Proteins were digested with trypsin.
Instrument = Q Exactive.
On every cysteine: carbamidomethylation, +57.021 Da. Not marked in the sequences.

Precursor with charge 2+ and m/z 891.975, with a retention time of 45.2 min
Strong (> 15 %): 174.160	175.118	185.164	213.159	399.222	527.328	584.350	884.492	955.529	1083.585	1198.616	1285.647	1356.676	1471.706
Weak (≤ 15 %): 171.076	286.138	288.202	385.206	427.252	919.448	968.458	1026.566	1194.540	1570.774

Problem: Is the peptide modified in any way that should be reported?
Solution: Yes, list deamidation on N7.

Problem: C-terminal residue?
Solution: The residue is arginine (R).

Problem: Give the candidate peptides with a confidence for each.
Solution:
  IVVDASN(deam)GAASNVGPAALR (99%)

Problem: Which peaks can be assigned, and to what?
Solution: 175.118 is y1, 288.202 is y2, 527.328 is y5, 584.350 is y6, 884.492 is y9, 955.529 is y10, 1026.566 is y11, 1083.585 is y12, 1198.616 is y13, 1285.647 is y14, 1356.676 is y15, 1471.706 is y16, 1570.774 is y17, 213.159 is b2, 427.252 is b4, 968.458 is b11-H2O, 185.164 is a2, 286.138 is internal VDA, 385.206 is internal VVDA

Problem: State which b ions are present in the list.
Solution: b2 and b4.

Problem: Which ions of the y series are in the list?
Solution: y1, y2, y5, y6, y9, y10, y11, y12, y13, y14, y15, y16 and y17.

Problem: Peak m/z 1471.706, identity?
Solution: Ion y16 is the peak at m/z 1471.706: the last 16 residues (DASNGAASNVGPAALR), charge 1+.